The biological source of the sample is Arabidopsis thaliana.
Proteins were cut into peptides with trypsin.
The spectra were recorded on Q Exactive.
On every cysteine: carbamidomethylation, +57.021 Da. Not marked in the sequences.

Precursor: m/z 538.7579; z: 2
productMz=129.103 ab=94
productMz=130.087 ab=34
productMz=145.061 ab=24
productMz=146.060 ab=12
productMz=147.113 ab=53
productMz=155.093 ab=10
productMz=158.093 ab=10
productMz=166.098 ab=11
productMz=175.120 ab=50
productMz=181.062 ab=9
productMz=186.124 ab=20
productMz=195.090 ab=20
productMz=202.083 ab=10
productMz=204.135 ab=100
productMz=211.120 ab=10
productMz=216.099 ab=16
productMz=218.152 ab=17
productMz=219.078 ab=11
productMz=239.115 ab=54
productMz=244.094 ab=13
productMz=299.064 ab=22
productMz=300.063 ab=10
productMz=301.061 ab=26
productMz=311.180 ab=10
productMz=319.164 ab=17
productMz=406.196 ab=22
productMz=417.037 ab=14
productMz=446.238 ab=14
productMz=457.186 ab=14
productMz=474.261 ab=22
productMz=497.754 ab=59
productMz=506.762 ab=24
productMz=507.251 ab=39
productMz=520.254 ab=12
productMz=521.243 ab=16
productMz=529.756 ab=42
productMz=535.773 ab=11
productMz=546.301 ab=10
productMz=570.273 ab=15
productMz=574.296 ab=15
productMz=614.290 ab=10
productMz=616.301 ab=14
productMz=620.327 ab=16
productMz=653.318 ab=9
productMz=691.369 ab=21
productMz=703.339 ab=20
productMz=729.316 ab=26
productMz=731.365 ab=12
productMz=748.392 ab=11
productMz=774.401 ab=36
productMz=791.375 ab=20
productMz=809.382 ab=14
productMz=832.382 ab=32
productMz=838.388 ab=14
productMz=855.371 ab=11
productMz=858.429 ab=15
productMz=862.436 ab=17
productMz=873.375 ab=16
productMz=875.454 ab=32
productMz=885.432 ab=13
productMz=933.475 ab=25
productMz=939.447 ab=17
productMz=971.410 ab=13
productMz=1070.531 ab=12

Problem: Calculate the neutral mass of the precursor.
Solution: First m/z − 1.00728, then × 2: 1075.501 Da.

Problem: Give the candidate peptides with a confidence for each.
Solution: HTM(ox)ALTSDGK
How sure: 99%

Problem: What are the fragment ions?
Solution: 129.103: y1-H2O, 130.087: y1-NH3, 147.113: y1, 186.124: y2-H2O, 204.135: y2, 211.120: a2, 239.115: b2, 319.164: y3, 406.196: y4, 457.186: b4, 506.762: precursor-CH4SO^2+, 507.251: y5, 529.756: precursor-H2O^2+, 570.273: b5, 620.327: y6, 653.318: b6-H2O, 691.369: y7, 774.401: y8-CH4SO, 809.382: b8-CH4SO, 838.388: y8, 855.371: b8-H2O, 873.375: b8, 875.454: y9-CH4SO, 939.447: y9

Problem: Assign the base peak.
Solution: For m/z 204.135, the assignment is y2: the last 2 residues (GK), charge 1+.

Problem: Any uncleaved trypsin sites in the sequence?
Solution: No missed cleavages.

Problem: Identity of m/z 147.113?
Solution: Peak m/z 147.113 -> y1: the last residue (K), charge 1+.

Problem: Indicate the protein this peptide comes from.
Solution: Ultraviolet-B receptor UVR8 (UVR8, Q9FN03), residues 287 to 296.